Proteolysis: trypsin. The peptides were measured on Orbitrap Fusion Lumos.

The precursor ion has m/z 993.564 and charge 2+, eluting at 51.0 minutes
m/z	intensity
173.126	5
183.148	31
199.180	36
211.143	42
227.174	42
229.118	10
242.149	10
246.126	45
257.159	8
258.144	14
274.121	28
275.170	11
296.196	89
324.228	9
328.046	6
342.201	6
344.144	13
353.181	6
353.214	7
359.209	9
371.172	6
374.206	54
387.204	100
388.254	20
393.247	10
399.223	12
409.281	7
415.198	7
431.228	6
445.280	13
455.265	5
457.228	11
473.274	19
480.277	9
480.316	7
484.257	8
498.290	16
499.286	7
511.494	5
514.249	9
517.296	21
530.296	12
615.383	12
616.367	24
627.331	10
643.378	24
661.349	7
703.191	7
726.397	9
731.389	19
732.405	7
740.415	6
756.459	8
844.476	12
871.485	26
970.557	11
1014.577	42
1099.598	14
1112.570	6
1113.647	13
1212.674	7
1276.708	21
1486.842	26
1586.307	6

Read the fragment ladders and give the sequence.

The precursor sits at m/z 993.564 with charge 2+, so the neutral mass is 1985.113 Da.

y ladder from the C-terminus, baseline water + proton = 19.018:
y2 275.170: +256.152 = maybe K + Q; order not shown
y3 388.254: +113.084 = L/I
y4 517.296: +129.042 = E
y5 616.367: +99.071 = V
y6 731.389: +115.022 = D
y7 844.476: +113.087 = L/I
y9 1014.577: +170.101 = maybe A + V, or G + L/I; order not shown
y10 1113.647: +99.070 = V
y11 1276.708: +163.061 = Y
y13 1486.842: +210.134 = maybe L/I + P; order not shown
Between the last y ion and the whole peptide (MH+): 499.28 = a stretch of undetermined residues

b series from the N-terminal end, starting value H+ (1.007):
b2 227.174: +226.167 = maybe L/I + L/I
b3 387.204: +160.030 = C(+57.02)

From b 387.204, y 1486.842 and the neutral mass: 113.08 = L/I

What the steps support is <gap 226.167>C[+57.0215]L<gap 210.134>YV<gap 170.101>LDVEL<gap 256.152>; they leave the rest open. Leu and Ile weigh the same, so both are written L.

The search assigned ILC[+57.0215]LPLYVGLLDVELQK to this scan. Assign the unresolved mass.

- IL: calculated 226.168, observed 226.167
- PL: calculated 210.137, observed 210.134
- GL: calculated 170.106, observed 170.101
- QK: calculated 256.154, observed 256.152
Calculated mass 1985.127 Da; observed 1985.113 Da.

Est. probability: 99%
Ions assigned: y(2) 275.170, y(3) 388.254, y(4) 517.296, y(5) 616.367, y(6) 731.389, y(7) 844.476, y(9) 1014.577, y(10) 1113.647, y(11) 1276.708, y(13) 1486.842, b(2) 227.174, b(3) 387.204, y(2)-H2O 257.159, y(2)-NH3 258.144, y(4)-H2O 499.286, y(15)-H2O 2+ 871.485, a(2) 199.180, a(3) 359.209, LPL internal 324.228, LLD internal 342.201, DVE internal 344.144, C[+57.0215]LP internal 371.172, PLY internal 374.206, GLLD internal 399.223, LDVE internal 457.228, PLYV internal 473.274, LC[+57.0215]LP internal 484.257, PLYVG internal 530.296, PLYVGL internal 643.378